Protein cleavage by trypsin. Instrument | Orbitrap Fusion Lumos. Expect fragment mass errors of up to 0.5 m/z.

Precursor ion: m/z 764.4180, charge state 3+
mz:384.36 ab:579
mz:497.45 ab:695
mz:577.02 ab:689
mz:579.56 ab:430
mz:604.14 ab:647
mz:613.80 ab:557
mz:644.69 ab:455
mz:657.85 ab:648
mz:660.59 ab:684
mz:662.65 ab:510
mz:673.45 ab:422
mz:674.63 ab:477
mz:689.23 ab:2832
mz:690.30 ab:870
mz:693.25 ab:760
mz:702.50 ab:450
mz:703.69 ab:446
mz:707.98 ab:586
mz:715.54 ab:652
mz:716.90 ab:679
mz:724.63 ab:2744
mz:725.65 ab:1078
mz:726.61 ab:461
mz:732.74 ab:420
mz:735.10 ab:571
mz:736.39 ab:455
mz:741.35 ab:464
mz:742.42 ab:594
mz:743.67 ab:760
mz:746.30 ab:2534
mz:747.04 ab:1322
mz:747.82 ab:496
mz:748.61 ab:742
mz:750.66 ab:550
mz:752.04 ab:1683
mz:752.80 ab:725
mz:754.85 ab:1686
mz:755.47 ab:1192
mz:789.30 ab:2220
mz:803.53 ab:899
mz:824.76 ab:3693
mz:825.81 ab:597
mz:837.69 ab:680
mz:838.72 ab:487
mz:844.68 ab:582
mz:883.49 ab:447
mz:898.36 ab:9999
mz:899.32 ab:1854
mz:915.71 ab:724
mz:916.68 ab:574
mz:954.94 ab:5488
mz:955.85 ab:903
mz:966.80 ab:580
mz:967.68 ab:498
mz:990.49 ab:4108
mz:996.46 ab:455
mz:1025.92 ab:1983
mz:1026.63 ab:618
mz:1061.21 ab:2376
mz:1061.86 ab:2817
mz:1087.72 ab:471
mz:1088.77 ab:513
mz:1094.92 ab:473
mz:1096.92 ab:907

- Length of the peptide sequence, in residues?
  The peptide has 23 residues.

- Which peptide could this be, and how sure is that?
  1. VAAAAIFAEAGLPDVLNHVAVDK, very high

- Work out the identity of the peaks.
  384.36 [b5] | 497.45 [b6] | 689.23 [y13++] | 724.63 [y14++] | 755.47 [b16++] | 789.30 [y15++] | 803.53 [b17-H2O++] | 824.76 [y16++] | 898.36 [y17++] | 954.94 [y18++] | 990.49 [y19++] | 1025.92 [y20++] | 1061.21 [y21++] | 1096.92 [y22++]

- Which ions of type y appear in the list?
  y13, y14, y15, y16, y17, y18, y19, y20, y21 and y22.

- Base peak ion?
  m/z 898.36 represents y17++, namely the last 17 residues (FAEAGLPDVLNHVAVDK), charge 2+.

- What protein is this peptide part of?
  6-phosphogluconate dehydrogenase, decarboxylating (SELMODRAFT_98399, D8RNJ9), residues 303 to 325 (not unique: other genes encoding it, 1).